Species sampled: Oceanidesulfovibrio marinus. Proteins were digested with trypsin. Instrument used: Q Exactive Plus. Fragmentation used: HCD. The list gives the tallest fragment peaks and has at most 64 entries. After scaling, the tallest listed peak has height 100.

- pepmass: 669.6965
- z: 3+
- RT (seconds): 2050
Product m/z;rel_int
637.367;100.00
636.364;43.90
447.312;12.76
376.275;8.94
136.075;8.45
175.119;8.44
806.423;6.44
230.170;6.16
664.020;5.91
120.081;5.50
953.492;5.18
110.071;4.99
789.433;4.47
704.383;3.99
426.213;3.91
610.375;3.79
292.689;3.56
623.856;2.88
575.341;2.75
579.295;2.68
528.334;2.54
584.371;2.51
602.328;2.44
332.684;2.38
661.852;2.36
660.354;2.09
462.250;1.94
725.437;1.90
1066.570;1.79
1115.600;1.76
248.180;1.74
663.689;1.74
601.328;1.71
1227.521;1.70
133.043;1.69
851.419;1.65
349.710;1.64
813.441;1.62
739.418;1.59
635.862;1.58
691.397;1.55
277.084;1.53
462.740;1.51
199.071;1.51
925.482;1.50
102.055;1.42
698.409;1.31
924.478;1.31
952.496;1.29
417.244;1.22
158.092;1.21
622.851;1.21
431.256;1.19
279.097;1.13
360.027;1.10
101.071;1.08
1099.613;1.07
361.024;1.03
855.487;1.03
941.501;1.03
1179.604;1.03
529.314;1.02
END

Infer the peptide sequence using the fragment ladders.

The precursor m/z of 669.6965 at charge 3+ translates to a neutral mass of 2006.068 Da.

y ladder (C-terminus first), start = water + proton (19.018):
y1 376.275: +357.257 = K(+229.16)
y2 447.312: +71.037 = A
y3 584.371: +137.059 = H
y4 698.409: +114.038 = N
y5 813.441: +115.032 = D
y6 941.501: +128.060 = Q
Step from the final y ion to the whole peptide (MH+): 1065.57 = residues not identified by this step

b-ion series, N-terminus onward, starting at 1.007 (a proton):
b? 528.334: +527.327 = residues not identified by this step
b? 691.397: +163.063 = Y
b? 806.423: +115.026 = D
b? 953.492: +147.069 = F
b? 1066.570: +113.078 = L/I

These singly charged ions give only part of the sequence: <527.327>YDFLQDNHAK[TMT6plex]. Each L may be isoleucine.

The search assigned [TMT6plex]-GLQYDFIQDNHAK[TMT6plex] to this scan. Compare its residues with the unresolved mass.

[TMT6plex]-GLQ weighs 527.327, for the gap of 527.327.
The peptide's calculated mass is 2006.063 Da.

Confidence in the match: very strong, 99%
Annotation: 376.275 [y1] | 447.312 [y2] | 584.371 [y3] | 292.689 [y3 2+] | 698.409 [y4] | 349.710 [y4 2+] | 813.441 [y5] | 941.501 [y6] | 601.328 [y8 2+] | 528.334 [b3] | 691.397 [b4] | 806.423 [b5] | 953.492 [b6] | 1066.570 [b7] | 924.478 [y6-NH3] | 462.250 [y6-H2O 2+] | 462.740 [y6-NH3 2+] | 663.689 [p-H2O 3+] | 664.020 [p-NH3 3+] | 101.071 [immonium Q] | 110.071 [immonium H] | 120.081 [immonium F] | 136.075 [immonium Y] | 230.170 [whole tag] | 925.482 [y6-NH3 13C]